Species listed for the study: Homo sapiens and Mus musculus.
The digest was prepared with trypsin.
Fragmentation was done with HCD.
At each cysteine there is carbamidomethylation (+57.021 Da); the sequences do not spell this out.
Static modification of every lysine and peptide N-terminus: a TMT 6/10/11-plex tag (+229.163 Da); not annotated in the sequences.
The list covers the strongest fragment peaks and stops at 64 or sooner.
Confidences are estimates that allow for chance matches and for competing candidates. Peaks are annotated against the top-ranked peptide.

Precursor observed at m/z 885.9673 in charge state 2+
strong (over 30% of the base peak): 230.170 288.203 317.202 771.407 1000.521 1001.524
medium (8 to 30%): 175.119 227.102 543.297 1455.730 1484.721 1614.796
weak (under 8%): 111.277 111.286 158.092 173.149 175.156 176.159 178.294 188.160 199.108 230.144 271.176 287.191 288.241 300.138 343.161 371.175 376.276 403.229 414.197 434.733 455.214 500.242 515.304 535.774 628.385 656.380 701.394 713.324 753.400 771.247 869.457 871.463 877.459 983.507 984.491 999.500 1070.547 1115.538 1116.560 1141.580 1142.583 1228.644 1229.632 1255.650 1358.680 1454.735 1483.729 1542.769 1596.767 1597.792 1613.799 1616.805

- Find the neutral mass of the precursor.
  In daltons, 1769.920, from (m/z − 1.00728) × 2.

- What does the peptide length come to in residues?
  Residues: 14.

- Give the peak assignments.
  158.09  y1-NH3+
175.12  y1+
199.11  internal PE-CO
227.10  internal PE
230.17  cleaved tag
271.18  y2-NH3+
288.20  y2+
300.14  internal PMA
317.20  b1+
343.16  internal LND
371.18  internal PMAA
403.23  y3+
414.20  internal ALND
455.21  internal PELD
500.24  y4-NH3+
515.30  a3+
543.30  b3+
628.39  a4+
656.38  b4+
701.39  y6+
753.40  b5-H2O+
771.41  b5+
877.46  prec-NH3++
999.50  b7+
1000.52  y9+
1070.55  b8+
1141.58  b9+
1142.58  b9+ M+1
1228.64  y11+
1454.74  y13+
1455.73  a12+
1483.73  b12+

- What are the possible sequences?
  SPELDPMAALNDIR
Match confidence: near certain, 99%

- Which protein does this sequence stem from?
  N-chimaerin (Chn1, Q91V57, Mus musculus), residues 429 to 442.

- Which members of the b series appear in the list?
  b1, b3, b4, b5, b7, b8, b9 and b12.

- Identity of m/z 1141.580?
  The peak at m/z 1141.580 comes from b9+, that is, the first 9 residues (SPELDPMAA), charge 1+.